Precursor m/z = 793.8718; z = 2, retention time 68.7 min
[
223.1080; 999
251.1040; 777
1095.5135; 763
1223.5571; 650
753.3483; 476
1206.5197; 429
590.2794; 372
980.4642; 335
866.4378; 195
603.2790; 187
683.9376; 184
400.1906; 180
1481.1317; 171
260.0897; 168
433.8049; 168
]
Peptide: SYIQDNLYDQAEK - almost certain, 99%
Chemical formula: C69H103N17O26; Calculated mass: 1585.7260 Da; Explained intensity: 86%
Marked peaks: 223.11 is a2; 251.10 is b2; 590.28 is y5; 603.28 is y10-H2O++; 753.35 is y6; 866.44 is y7; 980.46 is y8; 1095.51 is y9; 1206.52 is y10-NH3; 1223.56 is y10

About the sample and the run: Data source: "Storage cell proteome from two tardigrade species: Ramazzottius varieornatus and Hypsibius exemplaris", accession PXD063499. Organisms in this study: Ramazzottius varieornatus and Hypsibius exemplaris. Two tardigrade species with different desiccation tolerance were compared by proteomics of their isolated storage cells, aiming to identify protein differences that could explain the tolerance disparity. Storage cells were isolated from starved adult animals of each species. Conditions of this sample: material: storage cells; treatment: starved 48 h. Digest: trypsin. The measurements used Orbitrap Exploris 480 as the mass spectrometer and HCD for fragmentation.